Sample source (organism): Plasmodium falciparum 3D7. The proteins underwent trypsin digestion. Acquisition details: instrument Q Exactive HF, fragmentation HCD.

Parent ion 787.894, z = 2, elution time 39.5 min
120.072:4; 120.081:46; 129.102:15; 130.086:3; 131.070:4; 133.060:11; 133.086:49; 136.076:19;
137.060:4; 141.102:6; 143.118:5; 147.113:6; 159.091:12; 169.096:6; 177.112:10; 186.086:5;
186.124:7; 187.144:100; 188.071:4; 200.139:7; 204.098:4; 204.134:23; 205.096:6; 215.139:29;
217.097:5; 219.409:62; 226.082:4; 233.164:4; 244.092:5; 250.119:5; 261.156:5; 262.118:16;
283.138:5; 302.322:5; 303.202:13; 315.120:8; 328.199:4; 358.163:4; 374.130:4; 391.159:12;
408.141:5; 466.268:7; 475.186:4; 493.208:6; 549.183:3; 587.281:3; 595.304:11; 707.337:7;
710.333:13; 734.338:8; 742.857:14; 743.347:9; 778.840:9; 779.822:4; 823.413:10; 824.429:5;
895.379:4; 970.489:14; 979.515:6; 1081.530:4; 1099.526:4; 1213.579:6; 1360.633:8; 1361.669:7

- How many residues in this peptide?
  The peptide has 13 residues.

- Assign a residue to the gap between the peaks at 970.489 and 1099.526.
  The step is 129.037; glutamate (E) has residue mass 129.043 and matches it.

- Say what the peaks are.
  * 147.113 = y1
* 204.134 = y2
* 303.202 = y3
* 466.268 = y4
* 595.304 = y5
* 710.333 = y6
* 823.413 = y7
* 970.489 = y8
* 1099.526 = y9
* 1213.579 = y10
* 1360.633 = y11
* 215.139 = b2
* 129.102 = y1-H2O
* 130.086 = y1-NH3
* 186.124 = y2-H2O
* 1081.530 = y9-H2O
* 587.281 = b5-H2O
* 734.338 = b6-H2O
* 187.144 = a2
* 226.082 = internal NE-H2O
* 244.092 = internal NE
* 262.118 = internal FN
* 358.163 = internal LDE
* 391.159 = internal FNE
* 408.141 = internal DEY
* 120.081 = F immonium
* 136.076 = Y immonium

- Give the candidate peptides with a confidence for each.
  TIFNEFLDEYVGK
Assignment confidence: 99%